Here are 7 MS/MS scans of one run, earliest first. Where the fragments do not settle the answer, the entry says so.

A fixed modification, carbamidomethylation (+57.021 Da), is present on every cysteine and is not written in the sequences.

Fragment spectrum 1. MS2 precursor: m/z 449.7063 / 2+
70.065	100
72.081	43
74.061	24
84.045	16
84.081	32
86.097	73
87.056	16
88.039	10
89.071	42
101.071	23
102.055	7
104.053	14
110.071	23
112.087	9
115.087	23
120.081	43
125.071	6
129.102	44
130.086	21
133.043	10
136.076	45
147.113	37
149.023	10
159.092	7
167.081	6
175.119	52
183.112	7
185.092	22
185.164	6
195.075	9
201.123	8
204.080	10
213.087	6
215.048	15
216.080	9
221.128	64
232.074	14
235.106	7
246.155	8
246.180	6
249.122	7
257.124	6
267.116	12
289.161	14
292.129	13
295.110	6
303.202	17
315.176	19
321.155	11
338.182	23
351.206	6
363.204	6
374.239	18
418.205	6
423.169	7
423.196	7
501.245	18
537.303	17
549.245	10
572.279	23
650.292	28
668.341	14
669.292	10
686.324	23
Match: DPNAYYR (85%)
Peaks accounted for: 70.065 Imm-P; 175.119 y1; 136.076 Imm-Y; 338.182 y2; 686.324 y5; 572.279 y4; 185.092 a2; 501.245 y3; 87.056 Imm-N; 321.155 y2-NH3; 88.039 a1; 669.292 y5-NH3; 112.087 Imm-R-NH3; 195.075 b2-H2O; 213.087 b2

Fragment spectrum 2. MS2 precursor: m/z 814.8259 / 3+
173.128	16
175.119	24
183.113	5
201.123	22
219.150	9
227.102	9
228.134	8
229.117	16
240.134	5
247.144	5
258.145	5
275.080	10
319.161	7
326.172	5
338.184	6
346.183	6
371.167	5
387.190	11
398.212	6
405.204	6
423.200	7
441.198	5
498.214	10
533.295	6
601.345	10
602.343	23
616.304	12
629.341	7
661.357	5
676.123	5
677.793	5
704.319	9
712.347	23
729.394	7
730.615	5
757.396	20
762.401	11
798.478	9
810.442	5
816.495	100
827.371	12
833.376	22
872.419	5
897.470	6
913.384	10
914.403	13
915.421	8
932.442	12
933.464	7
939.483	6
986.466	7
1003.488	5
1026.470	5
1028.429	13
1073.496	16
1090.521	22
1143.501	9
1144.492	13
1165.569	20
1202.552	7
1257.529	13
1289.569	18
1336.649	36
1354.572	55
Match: no confident match

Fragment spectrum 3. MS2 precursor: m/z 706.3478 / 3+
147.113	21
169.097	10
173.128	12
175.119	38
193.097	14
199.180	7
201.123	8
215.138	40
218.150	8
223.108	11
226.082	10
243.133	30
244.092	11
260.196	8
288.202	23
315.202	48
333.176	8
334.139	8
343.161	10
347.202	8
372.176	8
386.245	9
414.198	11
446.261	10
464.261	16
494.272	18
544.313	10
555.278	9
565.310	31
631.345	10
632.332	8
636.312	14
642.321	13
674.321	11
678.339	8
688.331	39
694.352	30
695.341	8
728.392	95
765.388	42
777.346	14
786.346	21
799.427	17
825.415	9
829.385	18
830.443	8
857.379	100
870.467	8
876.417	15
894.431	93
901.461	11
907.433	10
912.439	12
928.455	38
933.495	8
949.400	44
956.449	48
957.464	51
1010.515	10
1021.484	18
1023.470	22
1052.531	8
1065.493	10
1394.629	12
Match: not identified

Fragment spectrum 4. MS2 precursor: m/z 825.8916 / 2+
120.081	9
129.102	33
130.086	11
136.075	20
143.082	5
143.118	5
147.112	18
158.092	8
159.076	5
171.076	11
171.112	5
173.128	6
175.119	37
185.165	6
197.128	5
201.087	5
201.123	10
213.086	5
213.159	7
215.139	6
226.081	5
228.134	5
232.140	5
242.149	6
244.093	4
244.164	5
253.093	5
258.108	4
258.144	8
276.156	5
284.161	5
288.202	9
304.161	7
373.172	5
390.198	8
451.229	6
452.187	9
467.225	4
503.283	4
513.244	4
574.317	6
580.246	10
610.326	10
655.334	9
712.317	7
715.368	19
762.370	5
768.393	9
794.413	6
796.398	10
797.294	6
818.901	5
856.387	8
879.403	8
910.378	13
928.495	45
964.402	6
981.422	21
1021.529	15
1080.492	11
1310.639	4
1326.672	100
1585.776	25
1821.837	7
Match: no reliable match

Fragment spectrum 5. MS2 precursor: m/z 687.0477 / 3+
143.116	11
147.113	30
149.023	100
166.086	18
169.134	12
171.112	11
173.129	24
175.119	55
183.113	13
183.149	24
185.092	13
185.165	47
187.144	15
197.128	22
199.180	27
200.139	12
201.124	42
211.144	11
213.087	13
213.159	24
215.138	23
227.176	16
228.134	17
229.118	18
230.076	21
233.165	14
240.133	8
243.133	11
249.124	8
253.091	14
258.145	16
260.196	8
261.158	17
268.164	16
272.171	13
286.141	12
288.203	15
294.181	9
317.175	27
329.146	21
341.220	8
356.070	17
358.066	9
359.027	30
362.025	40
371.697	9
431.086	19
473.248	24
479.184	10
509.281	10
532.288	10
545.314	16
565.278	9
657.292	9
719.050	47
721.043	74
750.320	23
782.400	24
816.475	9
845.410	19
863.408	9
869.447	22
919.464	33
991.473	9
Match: unknown

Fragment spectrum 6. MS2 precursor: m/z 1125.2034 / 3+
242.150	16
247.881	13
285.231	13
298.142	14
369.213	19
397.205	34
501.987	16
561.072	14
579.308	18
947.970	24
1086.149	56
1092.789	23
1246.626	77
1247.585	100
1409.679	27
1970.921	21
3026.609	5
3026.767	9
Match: no peptide assigned

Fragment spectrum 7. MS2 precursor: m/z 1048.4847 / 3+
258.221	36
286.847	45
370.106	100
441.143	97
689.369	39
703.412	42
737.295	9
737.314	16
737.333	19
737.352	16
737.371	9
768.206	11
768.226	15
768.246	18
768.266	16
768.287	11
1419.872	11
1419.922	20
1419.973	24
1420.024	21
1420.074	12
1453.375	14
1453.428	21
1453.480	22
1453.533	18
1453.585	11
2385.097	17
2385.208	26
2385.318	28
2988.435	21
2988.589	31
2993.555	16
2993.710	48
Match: no peptide assigned

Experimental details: The sample comes from Schistosoma mansoni. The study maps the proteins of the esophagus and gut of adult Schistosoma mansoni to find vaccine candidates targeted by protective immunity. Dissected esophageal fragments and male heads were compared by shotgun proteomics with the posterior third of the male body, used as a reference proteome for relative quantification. Recorded for this sample: material: male posterior third (back end); time: adult, 45 days after mouse infection; sex: male. Digestion enzyme: trypsin.